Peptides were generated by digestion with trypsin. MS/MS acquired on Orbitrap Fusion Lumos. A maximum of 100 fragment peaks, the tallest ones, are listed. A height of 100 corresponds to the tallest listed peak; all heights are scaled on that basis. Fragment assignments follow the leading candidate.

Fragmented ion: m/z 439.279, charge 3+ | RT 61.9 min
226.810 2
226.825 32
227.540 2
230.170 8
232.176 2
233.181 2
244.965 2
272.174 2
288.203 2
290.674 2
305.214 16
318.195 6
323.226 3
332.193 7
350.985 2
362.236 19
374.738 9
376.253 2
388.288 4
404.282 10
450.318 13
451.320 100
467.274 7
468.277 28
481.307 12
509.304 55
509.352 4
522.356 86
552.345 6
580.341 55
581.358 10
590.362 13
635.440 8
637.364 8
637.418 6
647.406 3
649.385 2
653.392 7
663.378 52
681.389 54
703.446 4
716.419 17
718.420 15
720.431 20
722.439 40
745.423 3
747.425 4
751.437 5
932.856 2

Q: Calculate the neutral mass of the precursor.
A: Multiplying (m/z − 1.00728) by 3 gives a neutral mass of 1314.815 Da.

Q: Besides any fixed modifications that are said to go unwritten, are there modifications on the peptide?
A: Yes, specifically a TMTpro tag on the N-terminus and a TMTpro tag on K7.

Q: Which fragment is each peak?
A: 451.320 y1, 522.356 y2, 635.440 y3, 362.236 b1, 509.304 b2, 580.341 b3, 681.389 b4, 663.378 b4-H2O, 481.307 a2, 552.345 a3, 653.392 a4, 305.214 whole tag

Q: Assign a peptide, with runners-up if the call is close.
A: [TMTpro]-GFATIAK[TMTpro]
Posterior probability: 98%

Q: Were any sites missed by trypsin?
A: No, none.

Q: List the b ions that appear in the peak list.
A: b1, b2, b3 and b4.

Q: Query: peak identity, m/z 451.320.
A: Peak at m/z 451.320, assigned y1: the last residue (K), charge 1+.